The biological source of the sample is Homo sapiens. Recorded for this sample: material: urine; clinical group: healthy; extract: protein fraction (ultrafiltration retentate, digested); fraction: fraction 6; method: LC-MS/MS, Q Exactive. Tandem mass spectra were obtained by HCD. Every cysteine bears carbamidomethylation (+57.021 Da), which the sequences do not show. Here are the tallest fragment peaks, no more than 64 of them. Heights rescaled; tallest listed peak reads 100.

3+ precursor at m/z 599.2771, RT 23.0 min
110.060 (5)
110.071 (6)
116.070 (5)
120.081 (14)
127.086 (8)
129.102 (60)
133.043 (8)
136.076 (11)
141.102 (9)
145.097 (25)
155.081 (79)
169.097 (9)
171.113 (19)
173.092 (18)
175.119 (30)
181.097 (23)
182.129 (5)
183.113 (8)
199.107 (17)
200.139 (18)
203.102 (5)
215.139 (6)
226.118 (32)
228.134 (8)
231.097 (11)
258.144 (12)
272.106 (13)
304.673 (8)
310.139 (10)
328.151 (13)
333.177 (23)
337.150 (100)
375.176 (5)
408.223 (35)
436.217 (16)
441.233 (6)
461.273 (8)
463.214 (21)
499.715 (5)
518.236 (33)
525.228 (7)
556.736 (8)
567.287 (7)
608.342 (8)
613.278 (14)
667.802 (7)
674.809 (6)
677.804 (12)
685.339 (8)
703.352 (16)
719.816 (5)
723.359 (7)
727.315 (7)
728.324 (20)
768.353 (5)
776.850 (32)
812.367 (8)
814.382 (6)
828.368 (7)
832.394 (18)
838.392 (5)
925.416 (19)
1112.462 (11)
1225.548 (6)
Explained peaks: 120.08 [F immonium]; 133.04 [C(cam) immonium]; 145.10 [a2]; 155.08 [b2-H2O]; 173.09 [b2]; 226.12 [b3-H2O]; 304.67 [y5++]; 310.14 [int. PTE-H2O]; 328.15 [int. PTE]; 333.18 [y3]; 441.23 [int. PTEL]; 461.27 [y4]; 499.72 [y8++]; 518.24 [y13+++]; 556.74 [y9++]; 608.34 [y5]; 613.28 [y10++]; 677.80 [y11++]; 719.82 [y12-NH3++]; 723.36 [y6]; 728.32 [y12++]; 776.85 [y13++]; 812.37 [y14++]; 838.39 [y7]; 1112.46 [y9]; 1225.55 [y10]
Assignment: ATAPTELNCDDFKKGE [99%]
Modified residues: only the fixed ones; Formula: C75H118N20O29S; Calculated mass: 1794.8094 Da; Mass error: +0.0 ppm; Explained intensity: 42%; Cleavages seen: 12 of 15; Neutral mass: 1794.809 Da; Order taken from the database: A1-T2, K14-E16